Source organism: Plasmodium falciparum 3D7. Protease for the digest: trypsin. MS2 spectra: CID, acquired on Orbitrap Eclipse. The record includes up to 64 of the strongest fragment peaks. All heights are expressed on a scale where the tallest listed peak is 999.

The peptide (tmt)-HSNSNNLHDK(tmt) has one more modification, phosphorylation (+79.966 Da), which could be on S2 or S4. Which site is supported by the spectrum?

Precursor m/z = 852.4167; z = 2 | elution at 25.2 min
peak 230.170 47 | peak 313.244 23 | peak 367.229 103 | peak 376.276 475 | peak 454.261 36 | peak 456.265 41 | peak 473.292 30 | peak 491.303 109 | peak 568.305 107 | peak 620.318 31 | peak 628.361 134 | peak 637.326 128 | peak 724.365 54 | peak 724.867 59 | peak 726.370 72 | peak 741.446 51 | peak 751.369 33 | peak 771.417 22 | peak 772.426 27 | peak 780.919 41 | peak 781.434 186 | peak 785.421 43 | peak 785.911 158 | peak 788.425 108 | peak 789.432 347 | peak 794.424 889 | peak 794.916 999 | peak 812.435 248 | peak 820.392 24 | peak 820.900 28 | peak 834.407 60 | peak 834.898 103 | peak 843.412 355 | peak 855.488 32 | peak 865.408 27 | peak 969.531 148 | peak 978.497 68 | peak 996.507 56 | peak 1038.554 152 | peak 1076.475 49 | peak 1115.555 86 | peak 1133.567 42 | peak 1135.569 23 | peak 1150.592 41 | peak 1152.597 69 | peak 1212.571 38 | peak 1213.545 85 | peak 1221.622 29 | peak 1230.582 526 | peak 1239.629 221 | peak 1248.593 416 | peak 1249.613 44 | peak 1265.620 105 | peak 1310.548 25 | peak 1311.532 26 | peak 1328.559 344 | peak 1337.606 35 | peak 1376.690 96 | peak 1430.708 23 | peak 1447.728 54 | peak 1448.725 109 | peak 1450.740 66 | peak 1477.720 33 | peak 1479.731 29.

It is on S4, making the peptide (tmt)-HSNS(ph)NNLHDK(tmt). The evidence from b2 at 454.261 and b3 at 568.305 fits S4 and not S2.

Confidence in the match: 99%
Assigned peaks: y1 = 376.28, y2 = 491.30, y3 = 628.36, y4 = 741.45, y5 = 855.49, y6 = 969.53, y9 = 1337.61, b1 = 367.23, b2 = 454.26, b3 = 568.31, b7 = 1076.48, b9 = 1328.56, y2-18 = 473.29, y7-98 = 1038.55, y8-98 = 1152.60, y9-98 = 1239.63, y9-98^2 = 620.32, b4-98 = 637.33, b5-98 = 751.37, b6-98 = 865.41, b7-98 = 978.50, b8-98 = 1115.56, b9-98 = 1230.58, b9-18 = 1310.55, b9-17 = 1311.53, p-18^2 = 843.41, tag ion = 230.17